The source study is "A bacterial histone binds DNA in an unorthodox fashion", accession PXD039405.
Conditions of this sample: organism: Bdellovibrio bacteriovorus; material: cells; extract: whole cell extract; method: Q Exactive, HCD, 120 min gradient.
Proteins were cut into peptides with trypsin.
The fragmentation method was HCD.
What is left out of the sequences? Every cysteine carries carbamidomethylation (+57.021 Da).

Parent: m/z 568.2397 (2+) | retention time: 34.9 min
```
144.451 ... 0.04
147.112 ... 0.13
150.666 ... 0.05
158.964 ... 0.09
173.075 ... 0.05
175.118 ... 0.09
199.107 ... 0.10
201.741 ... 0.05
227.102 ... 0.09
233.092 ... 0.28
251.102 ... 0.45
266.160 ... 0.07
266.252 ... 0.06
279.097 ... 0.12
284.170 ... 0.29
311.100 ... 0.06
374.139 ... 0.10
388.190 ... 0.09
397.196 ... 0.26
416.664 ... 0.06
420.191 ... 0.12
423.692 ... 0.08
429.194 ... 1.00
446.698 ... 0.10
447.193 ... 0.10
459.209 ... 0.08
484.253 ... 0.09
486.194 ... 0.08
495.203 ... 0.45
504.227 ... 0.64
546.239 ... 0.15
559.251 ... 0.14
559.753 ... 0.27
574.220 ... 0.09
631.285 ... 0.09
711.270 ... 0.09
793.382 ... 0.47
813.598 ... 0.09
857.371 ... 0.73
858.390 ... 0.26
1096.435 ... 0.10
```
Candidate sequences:
#1 YDPEM[Oxidation]AEHK (prob. 99%)
Modified residues: oxidation on M5
Chemical formula: C48H70N12O18S
Theoretical neutral mass: 1134.4652 Da
Precursor mass error: -0.3 ppm
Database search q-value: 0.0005
Organism: Bdellovibrio bacteriovorus
Ion assignments:
147.11 y1
251.10 a2
266.16 y2-H2O
279.10 b2
284.17 y2
374.14 int PEM[Oxidation]
397.20 y7-CH4SO 2+
420.19 y7-H2O 2+
429.19 y7 2+
484.25 y4
574.22 int PEM[Oxidation]AE
631.29 y5
711.27 int PEM[Oxidation]AEH
793.38 y7-CH4SO
857.37 y7